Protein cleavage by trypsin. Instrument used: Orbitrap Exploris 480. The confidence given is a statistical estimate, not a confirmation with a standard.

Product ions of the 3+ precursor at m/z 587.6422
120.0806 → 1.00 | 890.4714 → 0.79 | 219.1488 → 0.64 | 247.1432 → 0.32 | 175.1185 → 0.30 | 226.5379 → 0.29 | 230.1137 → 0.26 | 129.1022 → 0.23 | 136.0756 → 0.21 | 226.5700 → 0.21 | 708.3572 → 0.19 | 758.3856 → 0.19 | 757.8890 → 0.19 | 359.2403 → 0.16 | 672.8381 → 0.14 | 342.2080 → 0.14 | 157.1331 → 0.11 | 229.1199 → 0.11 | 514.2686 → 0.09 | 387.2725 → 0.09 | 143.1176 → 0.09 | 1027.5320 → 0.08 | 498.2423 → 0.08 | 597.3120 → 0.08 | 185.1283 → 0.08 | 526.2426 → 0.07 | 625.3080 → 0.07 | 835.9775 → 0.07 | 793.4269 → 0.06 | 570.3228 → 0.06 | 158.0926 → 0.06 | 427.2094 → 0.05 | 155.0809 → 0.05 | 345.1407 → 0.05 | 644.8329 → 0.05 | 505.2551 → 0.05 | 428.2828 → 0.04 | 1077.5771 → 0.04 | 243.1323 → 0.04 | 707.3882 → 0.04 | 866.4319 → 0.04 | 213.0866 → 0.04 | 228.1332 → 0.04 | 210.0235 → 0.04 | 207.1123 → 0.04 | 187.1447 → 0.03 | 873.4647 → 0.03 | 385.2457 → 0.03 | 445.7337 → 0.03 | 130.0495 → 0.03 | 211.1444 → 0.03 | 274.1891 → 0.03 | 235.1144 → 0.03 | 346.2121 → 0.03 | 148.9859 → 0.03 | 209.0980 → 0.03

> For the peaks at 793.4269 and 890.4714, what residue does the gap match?
Spacing 97.0445 -> proline (P), residue mass 97.0528.

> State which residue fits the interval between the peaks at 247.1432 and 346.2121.
Difference 99.0689, in line with valine (V) (residue mass 99.0684).

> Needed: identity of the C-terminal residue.
Arginine, symbol R.

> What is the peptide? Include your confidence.
1. FVVAGPYHPSFGDLVR - 99%

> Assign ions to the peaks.
  120.0806 immonium F
  136.0756 immonium Y
  155.0809 int(GP)
  158.0926 y1-NH3
  175.1185 y1
  219.1488 a2
  228.1332 int(VAG)
  229.1199 int(DL)
  247.1432 b2
  274.1891 y2
  346.2121 b3
  387.2725 y3
  514.2686 y9(2+)
  672.8381 y12(2+)
  708.3572 y13(2+)
  757.8890 y14(2+)
  758.3856 y14(2+) 13C
  793.4269 y7
  890.4714 y8
  1027.5320 y9